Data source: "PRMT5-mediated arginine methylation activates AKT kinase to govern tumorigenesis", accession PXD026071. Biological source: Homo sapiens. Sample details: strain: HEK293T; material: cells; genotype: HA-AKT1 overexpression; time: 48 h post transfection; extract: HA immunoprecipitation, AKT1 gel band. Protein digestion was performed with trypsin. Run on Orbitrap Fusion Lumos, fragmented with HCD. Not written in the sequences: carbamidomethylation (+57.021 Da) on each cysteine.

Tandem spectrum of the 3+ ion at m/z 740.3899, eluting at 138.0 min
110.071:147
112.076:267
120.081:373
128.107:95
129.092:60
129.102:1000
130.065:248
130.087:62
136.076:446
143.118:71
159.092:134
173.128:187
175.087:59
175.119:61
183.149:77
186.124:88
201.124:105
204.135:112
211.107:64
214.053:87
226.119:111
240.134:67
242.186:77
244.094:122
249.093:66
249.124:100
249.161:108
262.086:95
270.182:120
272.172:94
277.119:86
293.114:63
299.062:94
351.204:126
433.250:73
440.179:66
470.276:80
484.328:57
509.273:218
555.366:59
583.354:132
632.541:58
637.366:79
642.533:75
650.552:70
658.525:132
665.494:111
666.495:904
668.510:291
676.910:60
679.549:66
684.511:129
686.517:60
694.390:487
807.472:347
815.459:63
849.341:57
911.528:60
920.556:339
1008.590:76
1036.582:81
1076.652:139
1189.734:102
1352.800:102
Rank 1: VTM(ox)NEFEYLK(fo)LLGKGTFGK (prob. 0.90)
Formula: C102H159N23O30S
Precursor mass error: +6.1 ppm
Share of listed intensity explained: 45%
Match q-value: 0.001
Protein: RAC-alpha serine/threonine-protein kinase (AKT1, P31749)
Protein positions: 145-163
Protein's organism: Homo sapiens
Neutral mass: 2218.148 Da
Ion assignments: 120.081 is immonium F; 129.102 is y1-18; 130.087 is y1-17; 136.076 is immonium Y; 173.128 is a2; 186.124 is y2-18; 201.124 is b2; 204.135 is y2; 351.204 is y3; 509.273 is y5; 637.366 is y6; 694.390 is y7; 807.472 is y8; 849.341 is b7-18; 920.556 is y9; 1076.652 is y10; 1189.734 is y11; 1352.800 is y12